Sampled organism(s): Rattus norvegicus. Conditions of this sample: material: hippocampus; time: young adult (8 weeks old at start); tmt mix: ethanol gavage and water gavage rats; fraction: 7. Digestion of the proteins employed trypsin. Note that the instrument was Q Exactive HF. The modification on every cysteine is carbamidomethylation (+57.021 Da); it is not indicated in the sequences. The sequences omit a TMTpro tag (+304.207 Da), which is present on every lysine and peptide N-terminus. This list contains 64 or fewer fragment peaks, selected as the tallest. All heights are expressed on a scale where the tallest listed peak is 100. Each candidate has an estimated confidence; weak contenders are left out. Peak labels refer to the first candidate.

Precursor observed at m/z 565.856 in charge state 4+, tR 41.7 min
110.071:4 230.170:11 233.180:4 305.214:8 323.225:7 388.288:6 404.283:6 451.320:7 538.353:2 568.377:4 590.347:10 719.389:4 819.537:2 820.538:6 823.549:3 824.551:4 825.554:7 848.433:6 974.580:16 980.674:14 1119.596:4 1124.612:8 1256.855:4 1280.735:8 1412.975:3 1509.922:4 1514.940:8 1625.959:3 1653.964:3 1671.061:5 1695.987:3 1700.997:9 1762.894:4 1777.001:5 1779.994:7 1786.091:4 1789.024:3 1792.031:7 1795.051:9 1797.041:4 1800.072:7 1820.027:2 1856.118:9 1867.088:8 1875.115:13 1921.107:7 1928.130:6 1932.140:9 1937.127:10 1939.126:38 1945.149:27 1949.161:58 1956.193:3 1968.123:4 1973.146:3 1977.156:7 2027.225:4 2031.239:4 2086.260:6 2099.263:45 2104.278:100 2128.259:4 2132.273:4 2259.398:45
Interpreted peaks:
y1 451.320
y3 980.674
y4 1412.975
y6 1671.061
y7 1786.091
b1 404.283
b3 590.347
b4 719.389
b5 848.433
b6 1280.735
cleaved tag 305.214
Peptide matches:
  VADEEKPKK - 0.90
PTMs: only the fixed ones
Molecular formula: C77[13C]28H178N16[15N]8O28
Monoisotopic mass: 2259.3945 Da
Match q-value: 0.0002
Measured neutral mass: 2259.395 Da